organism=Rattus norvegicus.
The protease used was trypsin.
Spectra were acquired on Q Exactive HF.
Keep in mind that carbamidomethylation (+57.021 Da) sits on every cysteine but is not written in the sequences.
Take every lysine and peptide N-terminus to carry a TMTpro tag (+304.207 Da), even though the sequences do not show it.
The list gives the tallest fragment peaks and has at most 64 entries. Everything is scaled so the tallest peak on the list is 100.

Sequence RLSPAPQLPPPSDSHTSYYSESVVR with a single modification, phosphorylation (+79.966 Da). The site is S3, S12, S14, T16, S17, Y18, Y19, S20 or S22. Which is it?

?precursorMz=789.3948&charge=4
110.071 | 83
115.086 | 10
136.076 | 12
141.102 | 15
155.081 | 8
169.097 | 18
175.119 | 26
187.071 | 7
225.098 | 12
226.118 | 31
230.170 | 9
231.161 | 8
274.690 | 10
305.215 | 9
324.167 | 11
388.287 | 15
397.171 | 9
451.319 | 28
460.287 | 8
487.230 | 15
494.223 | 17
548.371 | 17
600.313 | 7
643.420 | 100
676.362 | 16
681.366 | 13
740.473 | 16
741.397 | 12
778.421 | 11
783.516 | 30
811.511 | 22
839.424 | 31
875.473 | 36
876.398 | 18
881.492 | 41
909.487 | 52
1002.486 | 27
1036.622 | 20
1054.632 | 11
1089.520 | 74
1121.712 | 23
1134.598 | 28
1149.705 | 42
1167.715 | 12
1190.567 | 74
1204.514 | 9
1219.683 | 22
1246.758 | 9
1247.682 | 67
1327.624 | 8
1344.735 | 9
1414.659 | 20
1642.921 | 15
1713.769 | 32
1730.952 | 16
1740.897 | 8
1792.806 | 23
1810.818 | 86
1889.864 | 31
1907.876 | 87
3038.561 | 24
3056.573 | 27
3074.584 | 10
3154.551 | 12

S3 bears the modification, and the peptide is RLS[Phospho]PAPQLPPPSDSHTSYYSESVVR. The ions b8 at 1247.682, y16 at 1810.818 and y17 at 1907.876 fit S3 and not S12. For b8 at 1247.682, y16 at 1810.818 and y17 at 1907.876, S3 gives a match and placement on S14 gives none. The site that agrees with y10 at 1190.567, y16 at 1810.818 and y17 at 1907.876 is S3 and not T16.

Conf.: secure, 99%
Explained peaks:
  110.07 imm H
  136.08 imm Y
  141.10 int. PA-CO
  169.10 int. PA
  175.12 y1
  225.10 int. SH
  226.12 int. PQ
  231.16 b1++
  305.22 tag ion
  397.17 int. PPSD
  460.29 y4
  494.22 int. PPPSD
  643.42 b3-H3PO4
  676.36 y6
  740.47 b4-H3PO4
  741.40 b3
  811.51 b5-H3PO4
  839.42 y7
  881.49 a5
  909.49 b5
  1002.49 y8
  1036.62 b7-H3PO4
  1089.52 y9
  1134.60 b7
  1149.71 b8-H3PO4
  1190.57 y10
  1219.68 a8
  1246.76 b9-H3PO4
  1247.68 b8
  1327.62 y11
  1344.74 b9
  1414.66 y12
  1642.92 b13-H3PO4
  1713.77 y15
  1740.90 b13
  1792.81 y16-H2O
  1810.82 y16
  1889.86 y17-H2O
  1907.88 y17
  3154.55 parent